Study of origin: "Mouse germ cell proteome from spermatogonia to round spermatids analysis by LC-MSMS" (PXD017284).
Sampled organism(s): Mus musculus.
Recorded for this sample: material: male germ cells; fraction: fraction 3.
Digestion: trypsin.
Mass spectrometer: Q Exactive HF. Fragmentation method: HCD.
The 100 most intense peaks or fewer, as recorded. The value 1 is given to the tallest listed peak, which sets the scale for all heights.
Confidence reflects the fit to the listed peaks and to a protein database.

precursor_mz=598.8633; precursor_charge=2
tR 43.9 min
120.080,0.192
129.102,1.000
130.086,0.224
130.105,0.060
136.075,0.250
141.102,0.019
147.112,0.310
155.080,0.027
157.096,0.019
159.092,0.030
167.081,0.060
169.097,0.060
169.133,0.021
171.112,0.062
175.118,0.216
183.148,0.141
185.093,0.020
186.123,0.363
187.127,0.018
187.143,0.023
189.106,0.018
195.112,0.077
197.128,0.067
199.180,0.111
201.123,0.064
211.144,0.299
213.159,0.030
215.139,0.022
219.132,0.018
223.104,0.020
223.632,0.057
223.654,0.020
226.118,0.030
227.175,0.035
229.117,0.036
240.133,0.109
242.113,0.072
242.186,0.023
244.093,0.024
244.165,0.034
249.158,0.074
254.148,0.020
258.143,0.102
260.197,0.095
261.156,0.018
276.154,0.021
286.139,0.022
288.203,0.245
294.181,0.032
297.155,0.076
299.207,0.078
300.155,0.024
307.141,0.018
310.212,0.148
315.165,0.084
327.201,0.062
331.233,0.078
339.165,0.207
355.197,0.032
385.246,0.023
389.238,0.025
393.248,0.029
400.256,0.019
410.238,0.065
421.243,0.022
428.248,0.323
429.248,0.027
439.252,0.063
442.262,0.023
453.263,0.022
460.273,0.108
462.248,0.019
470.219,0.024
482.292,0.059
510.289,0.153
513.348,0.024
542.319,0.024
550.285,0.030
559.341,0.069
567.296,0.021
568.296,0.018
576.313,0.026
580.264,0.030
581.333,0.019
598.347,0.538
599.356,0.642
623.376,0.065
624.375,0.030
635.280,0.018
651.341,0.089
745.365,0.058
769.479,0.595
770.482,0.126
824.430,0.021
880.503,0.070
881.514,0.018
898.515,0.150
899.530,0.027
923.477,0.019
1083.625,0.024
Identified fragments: y1-18 at 129.102 | y7 at 769.479 | b4 at 428.248 | y1 at 147.112 | y1-17 at 130.086 | internal PLVEA at 510.289 | y8 at 898.515 | internal PLV at 310.212 | y7+i at 770.482 | y4 at 460.273 | y2 at 260.197 | internal GKE at 315.165 | y3 at 331.233 | b3 at 299.207 | internal GKE-18 at 297.155 | y8-18 at 880.503 | y5 at 559.341 | b4-18 at 410.238 | internal PLVEAL at 623.376 | internal EPLV at 439.252 | b2 at 171.112 | y1-18+i at 130.105 | internal KEP at 355.197 | internal PLVEAL+i at 624.375 | b4+i at 429.248 | y10^2 at 542.319 | y10 at 1083.625 | internal VEA at 300.155 | y7^2 at 385.246 | y2-18 at 242.186 | y4-18 at 442.262 | b5-18^2 at 254.148 | a4 at 400.256 | y8-18+i at 881.514
Peptide call: LGKEPLVEALK 99%
Calculated mass: 1195.7176 Da
Precursor error: -4.7 ppm
Explained intensity: 45%
Bond coverage: 9 of 10
From protein: Testis-expressed protein 2 (Tex2, Q6ZPJ0)
Location: 918-928
Neutral mass: 1195.712 Da
Order not shown by the fragments: P5-L6